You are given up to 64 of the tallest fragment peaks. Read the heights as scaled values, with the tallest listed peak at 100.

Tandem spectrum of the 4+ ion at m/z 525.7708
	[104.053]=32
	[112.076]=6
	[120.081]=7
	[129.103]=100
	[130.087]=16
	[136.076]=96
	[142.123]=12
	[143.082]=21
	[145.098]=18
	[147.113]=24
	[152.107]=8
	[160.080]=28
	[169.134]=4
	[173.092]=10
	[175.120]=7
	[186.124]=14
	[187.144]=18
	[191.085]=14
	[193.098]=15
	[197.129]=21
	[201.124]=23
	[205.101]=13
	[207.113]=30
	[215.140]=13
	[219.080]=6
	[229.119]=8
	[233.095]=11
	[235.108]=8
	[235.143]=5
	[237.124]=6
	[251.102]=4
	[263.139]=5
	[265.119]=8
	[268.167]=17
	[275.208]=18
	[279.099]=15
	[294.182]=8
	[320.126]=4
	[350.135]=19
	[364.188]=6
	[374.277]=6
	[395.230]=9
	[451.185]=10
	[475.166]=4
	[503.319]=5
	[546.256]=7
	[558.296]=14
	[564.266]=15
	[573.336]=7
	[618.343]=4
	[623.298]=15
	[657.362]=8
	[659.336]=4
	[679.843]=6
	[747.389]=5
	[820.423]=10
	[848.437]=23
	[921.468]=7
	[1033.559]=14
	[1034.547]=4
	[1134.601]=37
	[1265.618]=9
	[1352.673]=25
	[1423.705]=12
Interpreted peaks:
mz,ion
147.113,y1
275.208,y2
374.277,y3
503.319,y4
618.343,y5
747.389,y6
848.437,y7
1033.559,y9
1134.601,y10
1352.673,y12
1423.705,y13
215.140,b2
564.266,b5
129.103,y1-H2O
130.087,y1-NH3
197.129,b2-H2O
268.167,b3-H2O
546.256,b5-H2O
659.336,b6-H2O
187.144,a2
145.098,int. TA-CO
173.092,int. TA
186.124,int. GK
191.085,int. SM-CO
201.124,int. DI-CO
207.113,int. AY-CO
219.080,int. SM
229.119,int. DI
235.108,int. AY
251.102,int. YD-CO
279.099,int. YD
320.126,int. SMT
350.135,int. AYD
451.185,int. TAYD
475.166,int. TEDE
104.053,imm(M)
136.076,imm(Y)
First choice: LTAYDIASMTGKTEDEVKK
Confidence in the match: 99%
Modified residues: none
Elemental formula: C90H150N22O33S
Theoretical neutral mass: 2099.0456 Da
Share of listed intensity explained: 73%
Bonds covered: 13 of 18
Precursor neutral mass: 2099.054 Da
Residues whose order the peaks leave open: L1-T2, A3-D5, S8-M9, G11-K12
Another precursor seems to contribute: MTYVYTFK, 2+, precursor 526.76. Ions: b2 233.095, y2 294.182, y3 395.230, y4 558.296, y5 657.362, y6 820.423, y7 921.468

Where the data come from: The sample: material: cell pellet. The digestion used trypsin. Tandem mass spectra were obtained on Q Exactive.